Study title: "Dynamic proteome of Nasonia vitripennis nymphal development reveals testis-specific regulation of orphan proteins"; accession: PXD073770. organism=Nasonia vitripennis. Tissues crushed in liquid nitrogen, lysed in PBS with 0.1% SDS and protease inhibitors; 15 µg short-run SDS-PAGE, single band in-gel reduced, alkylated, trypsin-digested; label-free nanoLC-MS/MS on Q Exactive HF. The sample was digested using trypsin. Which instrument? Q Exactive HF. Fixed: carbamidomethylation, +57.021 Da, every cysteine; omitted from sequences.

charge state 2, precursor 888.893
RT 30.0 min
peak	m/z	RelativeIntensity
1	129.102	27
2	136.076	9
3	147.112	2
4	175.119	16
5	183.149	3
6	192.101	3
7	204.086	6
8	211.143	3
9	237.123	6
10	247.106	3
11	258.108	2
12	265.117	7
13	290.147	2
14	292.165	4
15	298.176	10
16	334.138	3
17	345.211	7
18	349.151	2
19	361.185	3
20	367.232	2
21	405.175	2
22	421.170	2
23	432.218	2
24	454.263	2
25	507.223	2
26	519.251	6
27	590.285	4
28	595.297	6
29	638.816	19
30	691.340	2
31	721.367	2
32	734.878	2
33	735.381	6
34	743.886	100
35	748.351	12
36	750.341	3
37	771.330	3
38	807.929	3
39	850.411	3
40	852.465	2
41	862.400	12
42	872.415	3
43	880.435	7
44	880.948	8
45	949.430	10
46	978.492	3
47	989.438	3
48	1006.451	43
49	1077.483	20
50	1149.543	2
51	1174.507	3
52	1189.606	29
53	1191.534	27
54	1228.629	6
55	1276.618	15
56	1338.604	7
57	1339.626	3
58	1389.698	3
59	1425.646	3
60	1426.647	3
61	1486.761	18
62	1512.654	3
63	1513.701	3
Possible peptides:
#1 YTSSFNAGSNGTASAADR (0.99)
Modified residues: none
Calculated mass: 1775.7711 Da
Intensity explained: 41%
Measured neutral mass: 1775.771 Da
Stretches of unproven order: Y1-T2
Peaks accounted for: 136.076 [immonium Y], 175.119 [y1], 237.123 [a2], 247.106 [b2-H2O], 258.108 [AAD internal], 265.117 [b2], 290.147 [y2], 334.138 [b3-H2O], 349.151 [SFN internal], 361.185 [y3], 421.170 [b4-H2O], 432.218 [y4], 519.251 [y5], 590.285 [y6], 691.340 [y7], 748.351 [y8], 771.330 [b7], 862.400 [y9], 949.430 [y10], 989.438 [y11-NH3], 1006.451 [y11], 1077.483 [y12], 1174.507 [y13-NH3], 1191.534 [y13], 1338.604 [y14], 1425.646 [y15], 1426.647 [y15 iso1], 1512.654 [y16]